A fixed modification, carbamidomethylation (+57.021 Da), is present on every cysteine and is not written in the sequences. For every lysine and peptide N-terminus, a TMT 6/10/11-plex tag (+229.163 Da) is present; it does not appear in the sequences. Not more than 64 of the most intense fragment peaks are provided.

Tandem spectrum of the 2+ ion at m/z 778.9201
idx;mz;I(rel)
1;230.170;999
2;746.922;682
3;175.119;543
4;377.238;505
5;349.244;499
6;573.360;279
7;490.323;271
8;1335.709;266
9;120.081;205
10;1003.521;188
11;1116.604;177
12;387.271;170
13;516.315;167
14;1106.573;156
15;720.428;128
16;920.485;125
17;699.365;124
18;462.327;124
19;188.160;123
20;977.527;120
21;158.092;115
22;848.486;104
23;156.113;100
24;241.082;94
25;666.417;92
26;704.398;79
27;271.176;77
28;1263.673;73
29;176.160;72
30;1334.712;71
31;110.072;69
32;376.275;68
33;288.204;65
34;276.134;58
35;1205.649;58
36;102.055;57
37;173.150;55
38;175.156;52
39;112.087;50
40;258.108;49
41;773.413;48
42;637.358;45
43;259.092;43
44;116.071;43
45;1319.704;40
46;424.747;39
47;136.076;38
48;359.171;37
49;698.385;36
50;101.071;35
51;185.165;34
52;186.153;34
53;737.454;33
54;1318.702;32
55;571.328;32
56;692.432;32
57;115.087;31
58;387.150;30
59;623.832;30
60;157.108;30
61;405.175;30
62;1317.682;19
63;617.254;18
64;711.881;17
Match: FLM(+15.99)FQEEVLR (firm)
Calculated monoisotopic mass: 1555.8271 Da; Precursor mass error: -1.0 ppm; Intensity explained: 74%; Backbone bonds with an ion: 8 of 9; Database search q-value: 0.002; Precursor neutral mass: 1555.826 Da; Order not shown by the fragments: Q5-E6
Marked peaks:
101.07	Q immonium
102.06	E immonium
112.09	R-NH3 immonium
120.08	F immonium
157.11	y1-H2O
158.09	y1-NH3
175.12	y1
230.17	intact tag
271.18	y2-NH3
288.20	y2
349.24	a1
377.24	b1
387.15	internal QEE
387.27	y3
405.18	internal FQE
462.33	a2
490.32	b2
516.32	y4
573.36	b3-CH4SO
637.36	b3
720.43	b4-CH4SO
746.92	precursor-CH4SO^2
773.41	y6
848.49	b5-CH4SO
920.49	y7
977.53	b6-CH4SO
1003.52	y8-CH4SO
1106.57	b7-CH4SO
1116.60	y9-CH4SO

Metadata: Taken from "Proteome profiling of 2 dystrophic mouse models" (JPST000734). This one is from Mus musculus. The sample: strain: C57BL/6 background; material: tibialis anterior muscle; health: mixed: healthy and Duchenne muscular dystrophy models; multiplexed genotypes: wild type, mdx, mdx52 (3 mice each); fraction: IEF fraction 51. Peptides were produced with trypsin as the protease. Measured on Q Exactive (HCD).